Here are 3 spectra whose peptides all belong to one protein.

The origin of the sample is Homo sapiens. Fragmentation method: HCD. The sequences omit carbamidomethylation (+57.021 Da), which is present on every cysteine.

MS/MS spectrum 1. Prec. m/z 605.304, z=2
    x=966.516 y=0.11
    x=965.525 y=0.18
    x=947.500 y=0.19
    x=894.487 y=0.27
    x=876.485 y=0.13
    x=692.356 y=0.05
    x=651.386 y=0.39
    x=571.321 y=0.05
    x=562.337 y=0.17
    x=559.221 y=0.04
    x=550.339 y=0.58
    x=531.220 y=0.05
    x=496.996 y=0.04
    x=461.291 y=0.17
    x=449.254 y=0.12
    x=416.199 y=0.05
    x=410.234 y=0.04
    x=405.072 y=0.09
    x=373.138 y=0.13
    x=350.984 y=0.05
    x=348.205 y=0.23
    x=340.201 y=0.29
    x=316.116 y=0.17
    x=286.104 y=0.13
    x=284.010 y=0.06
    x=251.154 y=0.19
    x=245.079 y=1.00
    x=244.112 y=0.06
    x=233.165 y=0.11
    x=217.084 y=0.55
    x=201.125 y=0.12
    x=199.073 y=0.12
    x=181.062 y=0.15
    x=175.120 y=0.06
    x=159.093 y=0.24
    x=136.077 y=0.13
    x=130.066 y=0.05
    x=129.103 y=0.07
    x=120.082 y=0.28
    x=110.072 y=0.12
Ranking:
* DEAGWTPLHIA (0.99)
Assigned peaks:
ion	m/z
imm. H	110.072
imm. W	159.093
a2	217.084
internal GW	244.112
b2	245.079
internal LH	251.154
b3	316.116
y3	340.201
internal PLH	348.205
b4	373.138
y7-H2O²⁺	410.234
internal AGWT	416.199
internal TPLH	449.254
internal PLHI	461.291
a5	531.220
y5	550.339
b5	559.221
y6	651.386
y8-H2O	876.485
y8	894.487
y9	965.525

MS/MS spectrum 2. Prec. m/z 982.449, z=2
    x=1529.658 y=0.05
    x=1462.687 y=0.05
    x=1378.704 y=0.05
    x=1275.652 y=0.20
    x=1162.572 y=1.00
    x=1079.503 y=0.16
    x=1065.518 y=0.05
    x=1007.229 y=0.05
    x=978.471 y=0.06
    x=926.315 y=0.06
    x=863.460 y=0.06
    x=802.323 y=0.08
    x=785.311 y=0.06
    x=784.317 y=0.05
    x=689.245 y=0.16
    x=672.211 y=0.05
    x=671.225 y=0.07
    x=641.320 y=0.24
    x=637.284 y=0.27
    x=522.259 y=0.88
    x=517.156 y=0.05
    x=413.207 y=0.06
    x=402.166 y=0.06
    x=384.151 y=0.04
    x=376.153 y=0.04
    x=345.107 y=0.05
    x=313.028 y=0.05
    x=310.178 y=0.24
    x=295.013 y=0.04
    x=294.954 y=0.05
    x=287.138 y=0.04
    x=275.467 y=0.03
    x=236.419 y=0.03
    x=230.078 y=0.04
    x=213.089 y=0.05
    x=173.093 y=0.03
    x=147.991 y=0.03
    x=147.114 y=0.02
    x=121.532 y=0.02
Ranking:
* ATNDDGDLPSDLIDPDYK (0.99)
Assigned peaks:
ion	m/z
y1	147.114
b2	173.093
internal DP	213.089
internal ND	230.078
b3	287.138
y2	310.178
internal NDD	345.107
internal PDY	376.153
b4-H2O	384.151
b4	402.166
internal DLPS	413.207
y4	522.259
y5	637.284
internal PSDLID	641.320
b7-H2O	671.225
b7-NH3	672.211
b7	689.245
b8-H2O	784.317
b8-NH3	785.311
b8	802.323
y7	863.460
y8	978.471
y9	1065.518
y10	1162.572
y11	1275.652

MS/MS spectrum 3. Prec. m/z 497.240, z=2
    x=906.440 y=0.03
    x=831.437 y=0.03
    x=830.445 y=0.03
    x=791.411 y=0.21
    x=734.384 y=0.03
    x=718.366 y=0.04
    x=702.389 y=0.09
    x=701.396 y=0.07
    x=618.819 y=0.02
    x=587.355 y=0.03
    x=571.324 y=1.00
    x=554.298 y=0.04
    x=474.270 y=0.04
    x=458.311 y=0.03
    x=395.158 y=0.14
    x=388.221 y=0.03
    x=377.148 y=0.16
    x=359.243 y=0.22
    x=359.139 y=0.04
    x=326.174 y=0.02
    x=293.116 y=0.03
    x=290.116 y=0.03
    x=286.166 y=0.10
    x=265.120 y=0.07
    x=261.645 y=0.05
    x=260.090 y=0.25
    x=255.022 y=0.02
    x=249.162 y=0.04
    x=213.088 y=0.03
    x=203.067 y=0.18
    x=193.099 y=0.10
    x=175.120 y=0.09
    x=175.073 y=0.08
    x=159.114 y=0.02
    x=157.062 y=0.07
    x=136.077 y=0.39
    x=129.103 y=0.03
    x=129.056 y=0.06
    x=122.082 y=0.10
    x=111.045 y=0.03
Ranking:
* SDGYPDIAR (0.99)
Assigned peaks:
ion	m/z
imm. Y	136.077
a2	175.073
y1	175.120
b2	203.067
internal PD	213.088
b3	260.090
y5²⁺	286.166
internal PDI	326.174
y3	359.243
y4	474.270
y5-NH3	554.298
y5	571.324
y6	734.384
y7	791.411
y8	906.440

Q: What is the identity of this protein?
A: Protein phosphatase 1 regulatory subunit 27 (PPP1R27, Q86WC6).

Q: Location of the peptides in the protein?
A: DEAGWTPLHIA (94-104), SDGYPDIAR (106-114), ATNDDGDLPSDLIDPDYK (125-142).

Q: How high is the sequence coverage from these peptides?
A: 38 out of 154 residues (25%).